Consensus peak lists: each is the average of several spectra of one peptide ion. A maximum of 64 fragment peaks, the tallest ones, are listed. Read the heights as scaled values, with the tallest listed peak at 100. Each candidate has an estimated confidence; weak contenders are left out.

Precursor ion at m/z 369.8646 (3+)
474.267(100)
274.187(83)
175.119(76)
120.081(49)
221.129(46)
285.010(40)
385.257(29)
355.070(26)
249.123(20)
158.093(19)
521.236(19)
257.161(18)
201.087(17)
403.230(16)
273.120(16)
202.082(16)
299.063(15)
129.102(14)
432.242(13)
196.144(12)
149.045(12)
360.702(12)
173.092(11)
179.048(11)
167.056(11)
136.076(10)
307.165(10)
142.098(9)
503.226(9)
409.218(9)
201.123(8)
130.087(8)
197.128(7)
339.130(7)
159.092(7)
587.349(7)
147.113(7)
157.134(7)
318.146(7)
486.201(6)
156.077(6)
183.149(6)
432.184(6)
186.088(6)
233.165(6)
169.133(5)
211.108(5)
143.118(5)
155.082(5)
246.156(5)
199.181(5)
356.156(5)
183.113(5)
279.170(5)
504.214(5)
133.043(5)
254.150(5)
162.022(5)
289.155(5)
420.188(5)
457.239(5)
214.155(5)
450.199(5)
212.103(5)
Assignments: 175.12 is y1, 274.19 is y2, 403.23 is y3, 474.27 is y4, 587.35 is y5, 249.12 is b2, 450.20 is b4, 521.24 is b5, 158.09 is y1-NH3, 257.16 is y2-NH3, 457.24 is y4-NH3, 318.15 is b3-H2O, 432.18 is b4-H2O, 503.23 is b5-H2O, 504.21 is b5-NH3, 221.13 is a2, 173.09 is internal-AE-CO, 186.09 is internal-NA, 201.09 is internal-AE, 202.08 is internal-SN, 273.12 is internal-SNA, 420.19 is internal-FSNA, 120.08 is Imm-F
ID: TFSNAIAEVR 99%
Modified residues: none | Molecular formula: C48H78N14O16 | Matched intensity: 59% | Cleavages seen: 7 of 9 | Residues the ladder does not order: T1-F2, S3-N4

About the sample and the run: Sample from Escherichia coli. Ion dissociation was performed by HCD.